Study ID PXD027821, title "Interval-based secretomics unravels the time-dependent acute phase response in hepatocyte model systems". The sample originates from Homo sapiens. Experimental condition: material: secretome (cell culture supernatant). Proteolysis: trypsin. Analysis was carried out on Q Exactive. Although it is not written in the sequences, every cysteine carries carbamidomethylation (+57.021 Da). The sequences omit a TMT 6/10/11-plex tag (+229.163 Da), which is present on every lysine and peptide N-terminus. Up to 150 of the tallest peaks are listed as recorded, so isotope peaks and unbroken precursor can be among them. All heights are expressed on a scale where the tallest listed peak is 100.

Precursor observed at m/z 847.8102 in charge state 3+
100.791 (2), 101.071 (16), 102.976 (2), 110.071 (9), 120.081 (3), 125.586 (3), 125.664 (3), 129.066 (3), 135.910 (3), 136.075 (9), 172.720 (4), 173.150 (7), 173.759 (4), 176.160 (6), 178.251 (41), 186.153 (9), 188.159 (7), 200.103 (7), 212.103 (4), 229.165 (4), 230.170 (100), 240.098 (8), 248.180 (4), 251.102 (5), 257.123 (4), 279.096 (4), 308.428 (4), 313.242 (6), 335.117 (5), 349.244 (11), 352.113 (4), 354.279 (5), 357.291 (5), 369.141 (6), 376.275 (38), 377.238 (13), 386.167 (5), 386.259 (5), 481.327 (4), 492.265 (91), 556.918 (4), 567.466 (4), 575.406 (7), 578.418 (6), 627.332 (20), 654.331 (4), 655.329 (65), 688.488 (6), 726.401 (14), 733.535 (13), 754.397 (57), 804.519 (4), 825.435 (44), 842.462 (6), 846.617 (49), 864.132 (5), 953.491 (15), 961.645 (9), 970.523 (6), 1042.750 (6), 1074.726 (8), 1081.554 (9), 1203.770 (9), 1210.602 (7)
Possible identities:
* FDYVAQQEQELDIKK [99%]
Calculated monoisotopic mass: 2540.4095 Da | Share of listed intensity explained: 68% | Backbone bonds with an ion: 13 of 14 | Protein's organism: Homo sapiens | Measured neutral mass: 2540.409 Da | Stretches of unproven order: D12-I13
Fragment assignments:
230.170 → cleaved tag
492.265 → b2
655.329 → b3
754.397 → b4
825.435 → b5
376.275 → y1
627.332 → a3
101.071 → Q immonium
953.491 → b6
726.401 → a4
377.238 → b1
733.535 → y2
349.244 → a1
136.075 → Y immonium
1081.554 → b7
1203.770 → y6
961.645 → y4
1074.726 → y5
200.103 → int. AQ
1210.602 → b8
386.167 → int. QQE
251.102 → int. DY-CO
257.123 → int. QQ
481.327 → y4++
279.096 → int. DY
120.081 → F immonium